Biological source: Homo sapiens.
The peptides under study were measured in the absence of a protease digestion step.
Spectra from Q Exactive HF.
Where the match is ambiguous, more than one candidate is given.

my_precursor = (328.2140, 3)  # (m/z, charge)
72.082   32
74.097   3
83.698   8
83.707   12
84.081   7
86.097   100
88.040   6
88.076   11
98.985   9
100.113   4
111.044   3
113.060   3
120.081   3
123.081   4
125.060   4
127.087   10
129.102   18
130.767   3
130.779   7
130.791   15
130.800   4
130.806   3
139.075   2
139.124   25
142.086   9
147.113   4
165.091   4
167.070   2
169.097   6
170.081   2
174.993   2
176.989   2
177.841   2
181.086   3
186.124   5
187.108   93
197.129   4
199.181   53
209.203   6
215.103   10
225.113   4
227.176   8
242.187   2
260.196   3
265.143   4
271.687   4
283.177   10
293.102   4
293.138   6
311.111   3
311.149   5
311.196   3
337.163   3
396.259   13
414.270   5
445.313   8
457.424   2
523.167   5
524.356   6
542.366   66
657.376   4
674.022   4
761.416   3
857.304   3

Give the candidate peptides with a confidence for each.
DVLIPGKLK - 0.98

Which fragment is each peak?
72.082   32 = imm. V
74.097   3 = unassigned
83.698   8 = unassigned
83.707   12 = unassigned
84.081   7 = imm. K-NH3
86.097   100 = imm. L/I
88.040   6 = a1
88.076   11 = unassigned
98.985   9 = unassigned
100.113   4 = unassigned
111.044   3 = unassigned
113.060   3 = unassigned
120.081   3 = unassigned
123.081   4 = unassigned
125.060   4 = unassigned
127.087   10 = unassigned
129.102   18 = y1-H2O
130.767   3 = unassigned
130.779   7 = unassigned
130.791   15 = unassigned
130.800   4 = unassigned
130.806   3 = unassigned
139.075   2 = unassigned
139.124   25 = unassigned
142.086   9 = unassigned
147.113   4 = y1
165.091   4 = unassigned
167.070   2 = unassigned
169.097   6 = unassigned
170.081   2 = unassigned
174.993   2 = unassigned
176.989   2 = unassigned
177.841   2 = unassigned
181.086   3 = unassigned
186.124   5 = int. GK
187.108   93 = a2
197.129   4 = unassigned
199.181   53 = int. LI-CO
209.203   6 = unassigned
215.103   10 = b2
225.113   4 = unassigned
227.176   8 = int. LI
242.187   2 = y2-H2O
260.196   3 = y2
265.143   4 = unassigned
271.687   4 = y5^2
283.177   10 = int. PGK
293.102   4 = unassigned
293.138   6 = unassigned
311.111   3 = unassigned
311.149   5 = unassigned
311.196   3 = unassigned
337.163   3 = unassigned
396.259   13 = int. IPGK
414.270   5 = unassigned
445.313   8 = y4
457.424   2 = unassigned
523.167   5 = unassigned
524.356   6 = unassigned
542.366   66 = y5
657.376   4 = unassigned
674.022   4 = unassigned
761.416   3 = unassigned
857.304   3 = unassigned

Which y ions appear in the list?
y1, y2, y4 and y5.

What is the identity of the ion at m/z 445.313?
The annotation at m/z 445.313 is y4, which stands for the last 4 residues (GKLK), charge 1+.

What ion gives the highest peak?
m/z 86.097 is labelled imm. L/I, which refers to the immonium ion of leucine or isoleucine.

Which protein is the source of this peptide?
Endoplasmic reticulum resident protein 44 (ERP44, Q9BS26), residues 337 to 345.